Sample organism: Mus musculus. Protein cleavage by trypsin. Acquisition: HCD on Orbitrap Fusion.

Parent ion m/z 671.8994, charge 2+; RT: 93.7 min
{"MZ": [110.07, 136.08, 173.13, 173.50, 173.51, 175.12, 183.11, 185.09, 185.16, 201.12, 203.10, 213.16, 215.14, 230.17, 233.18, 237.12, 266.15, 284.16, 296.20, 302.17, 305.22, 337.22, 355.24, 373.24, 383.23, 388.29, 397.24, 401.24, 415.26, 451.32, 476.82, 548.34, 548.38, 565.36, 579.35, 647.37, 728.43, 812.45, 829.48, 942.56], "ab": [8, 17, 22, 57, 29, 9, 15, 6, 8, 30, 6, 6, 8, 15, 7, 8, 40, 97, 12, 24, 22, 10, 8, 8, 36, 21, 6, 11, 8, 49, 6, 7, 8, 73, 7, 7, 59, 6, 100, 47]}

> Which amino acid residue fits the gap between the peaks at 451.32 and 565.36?
gap=114.04; residue=asparagine (N); residue mass=114.04

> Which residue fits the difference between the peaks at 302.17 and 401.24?
The gap is 99.07, which matches valine (V), residue mass 99.07.

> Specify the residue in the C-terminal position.
K (lysine).

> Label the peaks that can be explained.
136.08 Imm-Y, 173.13 a2+, 183.11 b2-H2O+, 185.09 int(TT-H2O), 185.16 int(VI-CO), 201.12 b2+, 203.10 int(TT), 213.16 int(VI), 215.14 int(IT), 284.16 b3-H2O+, 302.17 b3+, 305.22 cleaved tag, 373.24 a4+, 383.23 b4-H2O+, 401.24 b4+, 415.26 int(TTVI), 451.32 y1+, 548.34 y2-NH3+, 565.36 y2+, 728.43 y3+, 812.45 y4-NH3+, 829.48 y4+, 942.56 y5+

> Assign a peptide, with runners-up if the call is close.
VTTVITYNK(+304.21) - 0.99

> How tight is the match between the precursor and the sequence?
The computed m/z is 671.8987; the error is therefore +1.0 ppm.

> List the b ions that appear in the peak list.
b2, b3 and b4.

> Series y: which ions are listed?
y1, y2, y3, y4 and y5.

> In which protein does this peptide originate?
VPS10 domain-containing receptor SorCS2 (Sorcs2, Q9EPR5), residues 465 to 473.